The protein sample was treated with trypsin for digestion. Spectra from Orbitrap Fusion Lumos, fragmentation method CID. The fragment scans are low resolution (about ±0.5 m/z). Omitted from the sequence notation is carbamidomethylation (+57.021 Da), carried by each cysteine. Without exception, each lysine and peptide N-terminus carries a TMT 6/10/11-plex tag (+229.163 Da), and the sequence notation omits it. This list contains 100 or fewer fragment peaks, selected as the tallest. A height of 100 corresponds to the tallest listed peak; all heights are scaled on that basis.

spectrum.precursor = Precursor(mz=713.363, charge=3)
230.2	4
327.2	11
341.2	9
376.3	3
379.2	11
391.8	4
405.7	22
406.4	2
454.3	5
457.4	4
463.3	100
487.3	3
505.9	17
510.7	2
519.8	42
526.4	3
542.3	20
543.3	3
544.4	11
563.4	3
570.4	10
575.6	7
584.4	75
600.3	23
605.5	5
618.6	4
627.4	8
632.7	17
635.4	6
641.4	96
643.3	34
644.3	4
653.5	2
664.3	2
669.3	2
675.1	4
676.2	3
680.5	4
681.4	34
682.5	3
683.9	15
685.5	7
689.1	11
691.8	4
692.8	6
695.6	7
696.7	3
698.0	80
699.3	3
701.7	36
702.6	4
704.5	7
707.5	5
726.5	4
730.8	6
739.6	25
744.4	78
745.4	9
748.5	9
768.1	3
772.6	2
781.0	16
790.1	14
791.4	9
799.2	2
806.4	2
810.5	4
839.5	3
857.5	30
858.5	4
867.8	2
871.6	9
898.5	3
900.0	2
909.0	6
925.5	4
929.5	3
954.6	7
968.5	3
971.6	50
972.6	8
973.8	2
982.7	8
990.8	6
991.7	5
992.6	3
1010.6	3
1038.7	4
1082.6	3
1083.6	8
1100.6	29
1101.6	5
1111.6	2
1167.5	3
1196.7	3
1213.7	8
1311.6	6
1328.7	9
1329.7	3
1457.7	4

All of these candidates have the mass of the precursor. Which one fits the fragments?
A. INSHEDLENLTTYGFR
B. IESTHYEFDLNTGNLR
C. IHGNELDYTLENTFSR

Candidate A: INSHEDLENLTTYGFR.

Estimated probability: 99%
Marked peaks: 463.3 -> b6^2, 641.4 -> b9^2, 698.0 -> b10^2, 744.4 -> y6, 584.4 -> b8^2, 971.6 -> y8, 519.8 -> b7^2, 681.4 -> b4, 643.3 -> y5, 857.5 -> y7, 1100.6 -> y9, 739.6 -> b11-18^2, 405.7 -> b5^2, 542.3 -> y4, 790.1 -> b12-18^2, 379.2 -> y3, 689.1 -> b10-18^2, 544.4 -> b3, 1328.7 -> y11, 745.4 -> y6 isotope, 341.2 -> b4^2, 748.5 -> b11^2, 871.6 -> b13-18^2, 1213.7 -> y10, 972.6 -> y8 isotope, 1083.6 -> y9-17, 982.7 -> b15^2, 909.0 -> b14^2, 1101.6 -> y9 isotope, 726.5 -> y6-18, 858.5 -> y7 isotope, 1457.7 -> y12, 810.5 -> b5, 925.5 -> b6, 1038.7 -> b7, 457.4 -> b2, 644.3 -> y5 isotope, 1196.7 -> y10-17, 682.5 -> b4 isotope, 1329.7 -> y11 isotope, 526.4 -> b3-18, 898.5 -> y15^2, 1167.5 -> b8, 839.5 -> y7-18, 543.3 -> y4 isotope, 1082.6 -> y9-18